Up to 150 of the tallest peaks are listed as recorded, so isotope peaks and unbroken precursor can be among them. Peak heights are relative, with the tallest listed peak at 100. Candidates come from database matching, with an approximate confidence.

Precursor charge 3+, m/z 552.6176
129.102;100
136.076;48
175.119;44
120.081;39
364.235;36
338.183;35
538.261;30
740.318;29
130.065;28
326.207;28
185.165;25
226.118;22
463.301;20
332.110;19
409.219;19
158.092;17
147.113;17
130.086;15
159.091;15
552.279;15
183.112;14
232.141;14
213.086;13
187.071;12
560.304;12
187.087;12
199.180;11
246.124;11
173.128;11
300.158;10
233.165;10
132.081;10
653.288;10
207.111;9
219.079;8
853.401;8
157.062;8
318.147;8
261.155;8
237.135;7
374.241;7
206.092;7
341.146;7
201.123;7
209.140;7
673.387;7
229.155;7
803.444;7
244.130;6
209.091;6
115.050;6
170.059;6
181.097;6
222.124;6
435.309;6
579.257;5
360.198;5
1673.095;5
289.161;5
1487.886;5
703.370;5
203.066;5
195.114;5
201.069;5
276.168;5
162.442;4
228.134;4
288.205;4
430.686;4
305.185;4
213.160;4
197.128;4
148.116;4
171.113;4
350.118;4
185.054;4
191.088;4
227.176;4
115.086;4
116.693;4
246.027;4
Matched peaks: Imm-Y = 136.076; y1 = 175.119; b3 = 364.235; y2 = 338.183; y4 = 538.261; y6 = 740.318; b4 = 463.301; int. SDE = 332.110; y3 = 409.219; y1-NH3 = 158.092; a2 = 199.180; y5 = 653.288; y7 = 853.401; y5-H2O(2+) = 318.147; int. PDQ = 341.146; b7 = 803.444; a4 = 435.309; b2 = 227.176
Candidates, best first:
1) LLHVPDQLSDEAYR | 0.99
Modifications: none
Calculated monoisotopic mass: 1654.8315 Da
Intensity explained: 35%
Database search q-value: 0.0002
Neutral mass: 1654.831 Da

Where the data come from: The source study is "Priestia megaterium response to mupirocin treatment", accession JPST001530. The sample is from Priestia megaterium NBRC 15308 = ATCC 14581. Proteomic analysis of Priestia megaterium cells on a Q Exactive mass spectrometer. Recorded for this sample: strain: NBRC 15308 (ATCC 14581). Enzymatic digestion was performed using trypsin. Spectrometer: Q Exactive.